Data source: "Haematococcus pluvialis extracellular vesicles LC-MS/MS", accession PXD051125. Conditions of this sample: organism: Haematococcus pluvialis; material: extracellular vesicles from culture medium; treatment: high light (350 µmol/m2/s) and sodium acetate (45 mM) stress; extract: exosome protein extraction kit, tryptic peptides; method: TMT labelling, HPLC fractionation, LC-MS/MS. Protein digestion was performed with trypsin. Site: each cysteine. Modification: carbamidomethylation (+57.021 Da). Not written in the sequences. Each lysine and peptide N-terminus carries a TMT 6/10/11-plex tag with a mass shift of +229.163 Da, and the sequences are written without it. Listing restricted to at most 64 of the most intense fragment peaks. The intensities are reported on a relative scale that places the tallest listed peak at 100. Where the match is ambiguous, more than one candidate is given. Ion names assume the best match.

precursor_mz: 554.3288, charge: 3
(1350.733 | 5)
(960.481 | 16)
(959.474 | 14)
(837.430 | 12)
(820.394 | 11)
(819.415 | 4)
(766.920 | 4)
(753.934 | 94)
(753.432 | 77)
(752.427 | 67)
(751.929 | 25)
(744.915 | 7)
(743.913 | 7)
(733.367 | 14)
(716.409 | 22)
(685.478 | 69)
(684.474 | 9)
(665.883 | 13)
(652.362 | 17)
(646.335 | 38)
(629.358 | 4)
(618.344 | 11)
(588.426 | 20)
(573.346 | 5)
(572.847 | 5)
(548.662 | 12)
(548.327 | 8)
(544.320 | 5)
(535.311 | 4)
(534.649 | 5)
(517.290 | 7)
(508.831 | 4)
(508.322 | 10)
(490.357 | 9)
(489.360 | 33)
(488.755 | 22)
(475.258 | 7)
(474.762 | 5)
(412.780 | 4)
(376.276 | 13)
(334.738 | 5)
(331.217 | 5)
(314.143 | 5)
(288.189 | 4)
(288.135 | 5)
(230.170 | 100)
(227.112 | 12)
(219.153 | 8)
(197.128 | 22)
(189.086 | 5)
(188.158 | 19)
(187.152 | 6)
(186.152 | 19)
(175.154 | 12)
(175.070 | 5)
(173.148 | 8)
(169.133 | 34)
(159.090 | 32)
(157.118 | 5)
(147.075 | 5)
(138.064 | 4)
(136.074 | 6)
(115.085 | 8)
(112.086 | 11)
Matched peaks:
376.276  y1
489.360  y2
588.426  y3
685.478  y4
508.322  y7++
572.847  y8++
665.883  y9++
331.217  b1
517.290  b2
646.335  b3
733.367  b4
820.394  b5
488.755  b6++
412.780  y5-NH3++
959.474  b6-NH3
618.344  a3
548.327  precursor-H2O+++
548.662  precursor-NH3+++
112.086  immonium R-NH3
159.090  immonium W
230.170  cleaved tag
573.346  y8++ iso1
960.481  b6-NH3 iso1
Candidate sequences:
- TWESSRPVLK [firm, 99%]
Molecular formula: C70[13C]8H127N17[15N]2O20
Theoretical neutral mass: 1659.9714 Da
Backbone bonds with an ion: 9 of 9
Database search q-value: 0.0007
Measured neutral mass: 1659.965 Da
Residues whose order the peaks leave open: none